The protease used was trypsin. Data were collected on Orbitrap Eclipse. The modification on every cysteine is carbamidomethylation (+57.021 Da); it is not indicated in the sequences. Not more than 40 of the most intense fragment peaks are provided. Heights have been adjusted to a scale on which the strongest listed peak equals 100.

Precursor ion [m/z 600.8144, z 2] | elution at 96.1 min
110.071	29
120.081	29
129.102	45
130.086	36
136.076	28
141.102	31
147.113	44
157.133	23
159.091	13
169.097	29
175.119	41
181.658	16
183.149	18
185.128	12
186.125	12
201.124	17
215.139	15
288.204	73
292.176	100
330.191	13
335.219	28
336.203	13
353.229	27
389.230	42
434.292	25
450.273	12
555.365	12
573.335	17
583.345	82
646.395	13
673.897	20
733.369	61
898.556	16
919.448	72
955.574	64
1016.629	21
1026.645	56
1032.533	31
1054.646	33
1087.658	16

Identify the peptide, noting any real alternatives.
APLWCAVDLR
Confidence: near certain

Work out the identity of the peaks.
m/z 141.10: a2
m/z 159.09: imm. W
m/z 169.10: b2
m/z 175.12: y1
m/z 288.20: y2
m/z 573.34: y5
m/z 733.37: y6
m/z 919.45: y7
m/z 1032.53: y8

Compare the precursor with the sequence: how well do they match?
Since the calculated m/z is 600.8133, the error works out to +1.8 ppm.

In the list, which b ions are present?
b2.